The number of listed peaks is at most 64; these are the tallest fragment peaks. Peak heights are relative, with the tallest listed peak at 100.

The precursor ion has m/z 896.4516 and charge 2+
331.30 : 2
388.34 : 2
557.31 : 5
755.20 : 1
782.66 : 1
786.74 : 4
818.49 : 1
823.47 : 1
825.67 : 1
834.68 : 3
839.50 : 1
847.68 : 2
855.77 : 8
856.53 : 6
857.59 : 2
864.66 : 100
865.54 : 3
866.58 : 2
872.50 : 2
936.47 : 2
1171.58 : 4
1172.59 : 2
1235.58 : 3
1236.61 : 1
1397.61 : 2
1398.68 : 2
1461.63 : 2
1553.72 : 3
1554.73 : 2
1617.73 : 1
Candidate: (itraq8)-M(ox)GPSGGEGIEPERR - strong, 90%
Modified residues: an iTRAQ 8-plex tag on the N-terminus and oxidation on M1
Chemical formula: C66[13C]7H122N23[15N]O26S
Monoisotopic mass: 1790.8888 Da
Bonds covered: 4 of 13
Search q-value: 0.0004
Neutral mass: 1790.889 Da
Order not shown by the fragments: M1-E7, G8-E10, P11-E12
Annotated peaks:
- 331.30: y2
- 557.31: y4
- 936.47: b7
- 1235.58: b10
- 1461.63: b12
- 1617.73: b13
- 1236.61: b10 M+1

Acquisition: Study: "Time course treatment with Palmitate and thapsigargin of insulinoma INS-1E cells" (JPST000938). Source organism: Rattus rattus. Sample conditions: material: INS-1E insulinoma cells; strain: INS-1E. Enzymatic digestion was performed using trypsin. Setup: LTQ Orbitrap Velos, CID. MS2 resolution: low (0.5 m/z tolerance).